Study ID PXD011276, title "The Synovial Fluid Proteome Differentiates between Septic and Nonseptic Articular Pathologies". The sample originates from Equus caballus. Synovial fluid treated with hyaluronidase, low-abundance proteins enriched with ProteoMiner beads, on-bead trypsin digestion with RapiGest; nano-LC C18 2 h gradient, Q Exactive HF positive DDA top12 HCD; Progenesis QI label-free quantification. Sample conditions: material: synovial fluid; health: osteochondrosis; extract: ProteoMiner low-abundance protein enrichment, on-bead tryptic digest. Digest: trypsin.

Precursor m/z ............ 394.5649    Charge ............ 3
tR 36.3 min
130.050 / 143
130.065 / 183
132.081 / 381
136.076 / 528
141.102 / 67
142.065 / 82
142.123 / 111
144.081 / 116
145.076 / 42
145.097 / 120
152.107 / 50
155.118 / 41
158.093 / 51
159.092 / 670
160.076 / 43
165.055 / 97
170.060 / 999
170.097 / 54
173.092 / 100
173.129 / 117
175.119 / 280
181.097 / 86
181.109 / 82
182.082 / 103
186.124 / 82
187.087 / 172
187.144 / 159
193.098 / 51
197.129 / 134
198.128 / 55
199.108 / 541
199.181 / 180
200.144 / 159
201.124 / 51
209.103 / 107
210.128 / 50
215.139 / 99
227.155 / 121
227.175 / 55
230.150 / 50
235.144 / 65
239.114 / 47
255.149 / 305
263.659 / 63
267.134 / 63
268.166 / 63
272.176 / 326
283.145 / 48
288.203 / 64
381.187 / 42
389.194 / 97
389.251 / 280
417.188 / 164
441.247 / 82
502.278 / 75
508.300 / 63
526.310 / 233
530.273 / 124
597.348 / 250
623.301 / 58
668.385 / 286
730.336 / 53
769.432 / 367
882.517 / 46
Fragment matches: 159.092: imm W, 769.432: y7, 272.176: a2, 668.385: y6, 389.251: y3, 175.119: y1, 597.348: y5, 526.310: y4, 186.124: y3-H2O++, 288.203: y2, 263.659: y4++, 508.300: y4-H2O, 158.093: y1-NH3, 882.517: y8, 381.187: internal-TAAH
Top candidate: WILTAAHTLR (almost certain)
Elemental formula: C55H88N16O13; Calculated monoisotopic mass: 1180.6717 Da; Matched intensity: 31%; Bonds covered: 8 of 9; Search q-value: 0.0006; Measured neutral mass: 1180.673 Da; Residues whose order the peaks leave open: W1-I2